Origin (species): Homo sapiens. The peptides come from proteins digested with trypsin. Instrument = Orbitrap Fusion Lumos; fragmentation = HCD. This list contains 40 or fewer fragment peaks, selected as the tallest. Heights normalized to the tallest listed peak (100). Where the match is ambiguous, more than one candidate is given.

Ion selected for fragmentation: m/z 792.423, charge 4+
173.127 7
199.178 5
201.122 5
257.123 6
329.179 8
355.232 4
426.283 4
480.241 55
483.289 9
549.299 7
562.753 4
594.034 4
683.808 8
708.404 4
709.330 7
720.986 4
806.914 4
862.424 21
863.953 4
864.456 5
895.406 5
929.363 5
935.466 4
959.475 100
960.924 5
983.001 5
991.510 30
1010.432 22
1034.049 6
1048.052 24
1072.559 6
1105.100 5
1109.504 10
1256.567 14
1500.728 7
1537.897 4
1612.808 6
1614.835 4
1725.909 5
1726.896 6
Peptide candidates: {"LIQQPQNASM[Oxidation]FVNRPALGILPPENFVEK": "90%"}
Modified residues: oxidation on M10 | Chemical formula: C143H228N38O41S | Calculated monoisotopic mass: 3165.6645 Da | Intensity explained: 60% | Bond coverage: 7 of 27 | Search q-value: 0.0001 | Organism: Homo sapiens | Precursor neutral mass: 3165.663 Da
Ions assigned: 199.178 a2+ | 257.123 int. QQ | 355.232 b3+ | 480.241 y8++ | 483.289 b4+ | 708.404 b6+ | 862.424 y7+ | 959.475 y8+ | 983.001 b18-NH3++ | 991.510 b18++ | 1048.052 b19++ | 1072.559 y9+
Likely interfering peptide: SIQFVDWC[Carbamidomethyl]PTGFK, charge 2, m/z 792.88; its peaks: 201.122 b2+ | 329.179 b3+ | 549.299 y5+ | 709.330 y6+ | 895.406 y7+ | 1010.432 y8+ | 1109.504 y9+ | 1256.567 y10+